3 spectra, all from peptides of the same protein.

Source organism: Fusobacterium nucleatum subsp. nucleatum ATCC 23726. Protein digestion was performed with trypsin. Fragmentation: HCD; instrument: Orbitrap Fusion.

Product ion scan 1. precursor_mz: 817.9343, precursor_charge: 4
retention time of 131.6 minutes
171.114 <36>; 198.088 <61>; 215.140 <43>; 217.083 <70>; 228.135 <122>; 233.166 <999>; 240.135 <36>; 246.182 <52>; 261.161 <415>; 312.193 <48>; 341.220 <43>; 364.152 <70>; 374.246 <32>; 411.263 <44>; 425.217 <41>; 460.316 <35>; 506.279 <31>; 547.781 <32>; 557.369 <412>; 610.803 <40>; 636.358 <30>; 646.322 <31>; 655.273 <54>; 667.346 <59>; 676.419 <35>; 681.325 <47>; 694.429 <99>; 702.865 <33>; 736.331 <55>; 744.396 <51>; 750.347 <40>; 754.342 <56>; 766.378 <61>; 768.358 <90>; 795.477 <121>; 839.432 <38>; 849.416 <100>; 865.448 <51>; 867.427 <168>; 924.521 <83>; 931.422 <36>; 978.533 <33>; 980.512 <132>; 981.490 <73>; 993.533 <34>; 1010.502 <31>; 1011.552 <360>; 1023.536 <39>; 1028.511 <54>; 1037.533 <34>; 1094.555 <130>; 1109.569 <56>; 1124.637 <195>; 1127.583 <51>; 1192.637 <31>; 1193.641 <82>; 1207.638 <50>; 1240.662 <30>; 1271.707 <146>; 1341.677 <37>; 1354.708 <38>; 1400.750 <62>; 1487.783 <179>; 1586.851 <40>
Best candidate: FIITAEEHSVIGGLGSAVSEFLSETHPTLVK (99%)
Peaks accounted for:
171.114: internal IG
215.140: internal IT
217.083: internal SE
228.135: internal IGG
233.166: a2
246.182: y2
261.161: b2
312.193: internal PTL
341.220: internal IGGL
364.152: internal SEF
374.246: b3
411.263: internal PTLV
460.316: y4
506.279: y9^2
557.369: y5
636.358: y11^2
676.419: y6-18
694.429: y6
744.396: y13^2
795.477: y7
924.521: y8
1010.502: b9-18
1011.552: y9
1028.511: b9
1109.569: b10-18
1124.637: y10
1127.583: b10
1240.662: b11
1271.707: y11
1354.708: b13
1400.750: y12
1487.783: y13
1586.851: y14

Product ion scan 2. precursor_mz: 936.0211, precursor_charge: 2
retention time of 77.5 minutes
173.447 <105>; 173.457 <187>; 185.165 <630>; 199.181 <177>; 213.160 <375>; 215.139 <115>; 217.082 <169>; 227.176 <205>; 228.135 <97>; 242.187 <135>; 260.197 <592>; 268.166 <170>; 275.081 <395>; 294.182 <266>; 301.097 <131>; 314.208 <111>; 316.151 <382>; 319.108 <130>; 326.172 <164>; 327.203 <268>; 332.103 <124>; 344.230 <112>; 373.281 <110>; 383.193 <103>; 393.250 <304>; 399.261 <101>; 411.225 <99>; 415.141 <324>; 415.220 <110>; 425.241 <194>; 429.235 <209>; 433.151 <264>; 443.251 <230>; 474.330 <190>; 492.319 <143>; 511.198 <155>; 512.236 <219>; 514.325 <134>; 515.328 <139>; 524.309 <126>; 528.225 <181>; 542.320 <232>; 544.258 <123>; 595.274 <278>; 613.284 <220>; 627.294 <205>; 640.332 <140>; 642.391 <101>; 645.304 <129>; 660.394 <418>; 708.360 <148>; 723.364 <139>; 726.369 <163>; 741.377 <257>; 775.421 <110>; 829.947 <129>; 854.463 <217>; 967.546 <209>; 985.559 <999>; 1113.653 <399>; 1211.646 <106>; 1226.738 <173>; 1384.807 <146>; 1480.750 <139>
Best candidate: VINC(+57.02)GTIKPLDGETILK (99%)
Peaks accounted for:
185.165: a2
199.181: internal IL-28
213.160: b2
215.139: internal TI
227.176: internal IL
228.135: internal IN
242.187: y2-18
260.197: y2
275.081: internal NC(+57.02)
301.097: internal C(+57.02)GT-18
319.108: internal C(+57.02)GT
326.172: internal PLD
327.203: b3
332.103: internal NC(+57.02)G
373.281: y3
383.193: internal PLDG
433.151: internal NC(+57.02)GT
474.330: y4
512.236: internal PLDGE
544.258: b5
613.284: internal PLDGET
627.294: b6-18
645.304: b6
660.394: y6
741.377: b14-17^2
775.421: y7
829.947: y15^2
967.546: y9-18
985.559: y9
1113.653: y10
1211.646: b11
1226.738: y11
1384.807: y13
1480.750: b14-18

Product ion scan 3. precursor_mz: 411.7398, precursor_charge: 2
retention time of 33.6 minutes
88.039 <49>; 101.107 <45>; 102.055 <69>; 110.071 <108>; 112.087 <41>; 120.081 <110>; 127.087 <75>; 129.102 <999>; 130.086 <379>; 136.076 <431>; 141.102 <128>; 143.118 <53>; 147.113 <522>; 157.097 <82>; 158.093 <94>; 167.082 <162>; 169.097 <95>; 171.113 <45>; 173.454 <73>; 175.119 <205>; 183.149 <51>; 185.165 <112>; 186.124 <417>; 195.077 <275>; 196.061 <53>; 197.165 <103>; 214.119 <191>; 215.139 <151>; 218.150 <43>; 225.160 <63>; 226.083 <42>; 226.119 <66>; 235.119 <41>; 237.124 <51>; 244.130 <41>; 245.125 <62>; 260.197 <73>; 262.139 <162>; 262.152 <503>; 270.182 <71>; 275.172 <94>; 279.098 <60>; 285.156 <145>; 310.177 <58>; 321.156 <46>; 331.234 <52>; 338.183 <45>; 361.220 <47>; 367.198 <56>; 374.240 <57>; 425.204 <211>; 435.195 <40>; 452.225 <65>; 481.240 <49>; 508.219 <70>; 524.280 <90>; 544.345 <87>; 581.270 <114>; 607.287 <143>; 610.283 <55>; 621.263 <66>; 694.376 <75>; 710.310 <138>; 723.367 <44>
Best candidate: KLGVYDK (98%)
Peaks accounted for:
88.039: imm. D
101.107: a1
129.102: y1-18
130.086: y1-17
136.076: imm. Y
147.113: y1
225.160: b2-17
244.130: y2-18
262.139: y2
270.182: internal LGV
425.204: y3
524.280: y4
694.376: y6

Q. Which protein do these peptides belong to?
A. Transketolase, pyridine binding domain protein (tkt2, D5RFZ1).

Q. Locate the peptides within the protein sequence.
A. VINCGTIKPLDGETILK (219-235), FIITAEEHSVIGGLGSAVSEFLSETHPTLVK (242-272), KLGVYDK (273-279).

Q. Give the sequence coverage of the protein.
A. 55 of 309 residues (18%).